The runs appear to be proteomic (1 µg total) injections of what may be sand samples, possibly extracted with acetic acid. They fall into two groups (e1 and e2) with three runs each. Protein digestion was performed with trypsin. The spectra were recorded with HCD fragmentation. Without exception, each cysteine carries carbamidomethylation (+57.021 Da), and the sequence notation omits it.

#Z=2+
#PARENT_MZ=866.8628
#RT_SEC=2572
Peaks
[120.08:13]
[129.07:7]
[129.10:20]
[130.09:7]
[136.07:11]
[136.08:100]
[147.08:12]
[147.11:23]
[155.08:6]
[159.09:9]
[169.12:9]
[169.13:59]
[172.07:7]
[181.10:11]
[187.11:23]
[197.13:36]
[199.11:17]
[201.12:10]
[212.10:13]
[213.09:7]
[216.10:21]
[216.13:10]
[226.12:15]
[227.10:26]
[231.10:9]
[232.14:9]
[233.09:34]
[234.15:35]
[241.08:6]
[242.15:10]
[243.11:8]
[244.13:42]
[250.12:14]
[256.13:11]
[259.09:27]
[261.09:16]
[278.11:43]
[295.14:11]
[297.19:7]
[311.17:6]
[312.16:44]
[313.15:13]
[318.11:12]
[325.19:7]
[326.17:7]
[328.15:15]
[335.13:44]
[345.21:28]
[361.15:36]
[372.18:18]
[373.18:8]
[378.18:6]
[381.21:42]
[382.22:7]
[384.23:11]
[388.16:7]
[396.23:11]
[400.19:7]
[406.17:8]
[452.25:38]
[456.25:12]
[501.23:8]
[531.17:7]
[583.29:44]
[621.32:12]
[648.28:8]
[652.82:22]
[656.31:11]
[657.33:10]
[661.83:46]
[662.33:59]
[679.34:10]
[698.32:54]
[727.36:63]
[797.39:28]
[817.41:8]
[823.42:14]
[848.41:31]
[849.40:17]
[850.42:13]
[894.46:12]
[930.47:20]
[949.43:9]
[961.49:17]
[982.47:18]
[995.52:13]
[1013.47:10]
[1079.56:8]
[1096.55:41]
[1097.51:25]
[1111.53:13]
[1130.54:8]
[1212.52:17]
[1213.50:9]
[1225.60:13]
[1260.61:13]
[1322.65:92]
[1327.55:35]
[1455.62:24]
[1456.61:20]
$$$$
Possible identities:
  YNGADDDNAVDMAFSK (confidence 99%)
Chemical formula: C72H105N19O29S
Monoisotopic mass: 1731.7046 Da
Precursor mass error: +3.7 ppm
Matched intensity: 34%
Backbone bonds with an ion: 12 of 15
Order taken from the database: Y1-N2, N8-A9
Peak labels:
imm F: 120.08
y1-H2O: 129.10
y1-NH3: 130.09
imm Y: 136.08
y1: 147.11
y2-H2O: 216.13
y2: 234.15
internal NGA: 243.11
a2: 250.12
b2-NH3: 261.09
b2: 278.11
b3-NH3: 318.11
b3: 335.13
a4: 378.18
y3: 381.21
b4-H2O: 388.16
internal DNAV: 400.19
b4: 406.17
y4: 452.25
y5: 583.29
y6: 698.32
y7: 797.39
y8-H2O: 850.42
y9: 982.47
y11: 1212.52
y12: 1327.55
y14: 1455.62